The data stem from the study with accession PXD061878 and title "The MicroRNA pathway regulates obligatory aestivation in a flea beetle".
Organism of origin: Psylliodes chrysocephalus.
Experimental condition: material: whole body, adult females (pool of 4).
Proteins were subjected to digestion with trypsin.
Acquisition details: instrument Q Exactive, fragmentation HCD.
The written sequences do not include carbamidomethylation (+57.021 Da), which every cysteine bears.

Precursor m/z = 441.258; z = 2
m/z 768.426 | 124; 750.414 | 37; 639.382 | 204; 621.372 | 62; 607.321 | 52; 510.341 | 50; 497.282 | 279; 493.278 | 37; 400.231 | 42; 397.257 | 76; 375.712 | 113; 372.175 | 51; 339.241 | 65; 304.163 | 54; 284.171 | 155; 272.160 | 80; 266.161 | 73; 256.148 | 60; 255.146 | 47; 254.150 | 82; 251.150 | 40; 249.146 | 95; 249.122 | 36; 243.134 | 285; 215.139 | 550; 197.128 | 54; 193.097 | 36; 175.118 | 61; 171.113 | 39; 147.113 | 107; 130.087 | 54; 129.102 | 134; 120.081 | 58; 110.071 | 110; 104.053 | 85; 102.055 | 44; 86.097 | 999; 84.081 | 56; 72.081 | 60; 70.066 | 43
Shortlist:
  LEELLHK (99%)
PTMs: none
Matched intensity: 72%
Bond coverage: 6 of 6
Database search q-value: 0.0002
Protein: Titin (PSYICH_LOCUS13344, A0A9P0D1M7)
Location: 3637-3643
Neutral mass: 880.501 Da
Matched peaks:
m/z 768.426 | 124 "y6"; 750.414 | 37 "y6-H2O"; 639.382 | 204 "y5"; 621.372 | 62 "y5-H2O"; 607.321 | 52 "?"; 510.341 | 50 "y4"; 497.282 | 279 "?"; 493.278 | 37 "internal ELLH"; 400.231 | 42 "?"; 397.257 | 76 "y3"; 375.712 | 113 "y6-H2O 2+"; 372.175 | 51 "b3"; 339.241 | 65 "?"; 304.163 | 54 "?"; 284.171 | 155 "y2"; 272.160 | 80 "?"; 266.161 | 73 "y2-H2O"; 256.148 | 60 "?"; 255.146 | 47 "?"; 254.150 | 82 "?"; 251.150 | 40 "internal LH"; 249.146 | 95 "?"; 249.122 | 36 "?"; 243.134 | 285 "b2"; 215.139 | 550 "a2"; 197.128 | 54 "?"; 193.097 | 36 "?"; 175.118 | 61 "?"; 171.113 | 39 "?"; 147.113 | 107 "y1"; 130.087 | 54 "y1-NH3"; 129.102 | 134 "y1-H2O"; 120.081 | 58 "?"; 110.071 | 110 "imm H"; 104.053 | 85 "?"; 102.055 | 44 "imm E"; 86.097 | 999 "imm L/I"; 84.081 | 56 "imm K-NH3"; 72.081 | 60 "?"; 70.066 | 43 "?"